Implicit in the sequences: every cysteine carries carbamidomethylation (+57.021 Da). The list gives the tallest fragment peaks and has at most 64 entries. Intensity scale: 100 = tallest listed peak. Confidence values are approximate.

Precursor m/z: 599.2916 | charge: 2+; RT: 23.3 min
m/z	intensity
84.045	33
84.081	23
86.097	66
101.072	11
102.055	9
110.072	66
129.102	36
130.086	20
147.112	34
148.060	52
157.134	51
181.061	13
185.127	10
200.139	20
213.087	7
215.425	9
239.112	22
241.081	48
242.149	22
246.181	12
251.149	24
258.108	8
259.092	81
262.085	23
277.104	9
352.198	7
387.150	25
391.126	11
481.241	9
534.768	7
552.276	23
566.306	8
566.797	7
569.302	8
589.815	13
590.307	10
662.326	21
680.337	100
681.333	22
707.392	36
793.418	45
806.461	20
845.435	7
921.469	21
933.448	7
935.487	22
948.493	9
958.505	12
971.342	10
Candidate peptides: {"LHTEAQIQEE": "near certain"}
Error: +1.1 ppm; Explained intensity: 56%; From protein: Alpha-2-macroglobulin (A2M, P01023); Residues: 320-329; Species: Homo sapiens
Peak annotations: b6 = 680.337, y2-H2O = 259.092, imm(H) = 110.072, imm(L/I) = 86.097, y1 = 148.060, b7 = 793.418, imm(E-H2O) = 84.045, y3-H2O = 387.150, b2 = 251.149, b5 = 552.276, internal HT = 239.112, internal QI = 242.149, b8 = 921.469, b6-H2O = 662.326, imm(Q) = 101.072, y2 = 277.104, imm(E) = 102.055, b4 = 481.241, internal QE = 258.108, b3 = 352.198

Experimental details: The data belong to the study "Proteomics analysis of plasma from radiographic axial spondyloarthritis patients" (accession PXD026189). This sample is of Homo sapiens origin. Experimental condition: material: depleted plasma; treatment: adalimumab; clinical group: axial spondyloarthritis, responder. Digestion protease: trypsin. Data were collected on Q Exactive HF.